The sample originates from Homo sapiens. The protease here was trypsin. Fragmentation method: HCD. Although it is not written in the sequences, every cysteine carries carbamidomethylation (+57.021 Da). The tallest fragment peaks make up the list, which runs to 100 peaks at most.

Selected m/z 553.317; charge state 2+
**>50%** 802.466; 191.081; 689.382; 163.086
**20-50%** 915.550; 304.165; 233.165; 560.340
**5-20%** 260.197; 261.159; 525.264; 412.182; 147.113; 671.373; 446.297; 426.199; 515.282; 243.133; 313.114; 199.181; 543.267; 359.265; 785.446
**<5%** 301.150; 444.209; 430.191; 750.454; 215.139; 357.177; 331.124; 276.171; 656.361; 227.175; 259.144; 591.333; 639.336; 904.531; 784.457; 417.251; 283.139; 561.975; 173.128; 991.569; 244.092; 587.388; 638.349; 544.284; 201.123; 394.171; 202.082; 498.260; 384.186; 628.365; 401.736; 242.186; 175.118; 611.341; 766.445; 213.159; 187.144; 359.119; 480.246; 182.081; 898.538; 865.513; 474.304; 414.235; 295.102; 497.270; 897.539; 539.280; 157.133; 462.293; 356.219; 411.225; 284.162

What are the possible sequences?
(+43.01)-FLLENSVLK
Posterior probability: 0.99

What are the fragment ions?
ion	m/z
y(1)	147.11
y(2)	260.20
y(3)	359.27
y(4)	446.30
y(5)	560.34
y(6)	689.38
y(7)	802.47
y(7)++	401.74
y(8)	915.55
b(1)	191.08
b(2)	304.17
b(3)	417.25
y(2)-H2O	242.19
y(4)-NH3++	215.14
y(6)-H2O	671.37
y(7)-H2O	784.46
y(7)-NH3	785.45
y(8)-H2O	897.54
a(1)	163.09
a(2)	276.17
LL-CO internal	199.18
NS internal	202.08
VL internal	213.16
LL internal	227.18
LE internal	243.13
EN internal	244.09
NSV-H2O internal	283.14
NSV internal	301.15
ENS-H2O internal	313.11
ENS internal	331.12
LLE internal	356.22
LEN internal	357.18
NSVL internal	414.24
ENSV internal	430.19
LENS internal	444.21
y(8)-H2O isotope	898.54

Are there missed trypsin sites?
Missed sites: 0.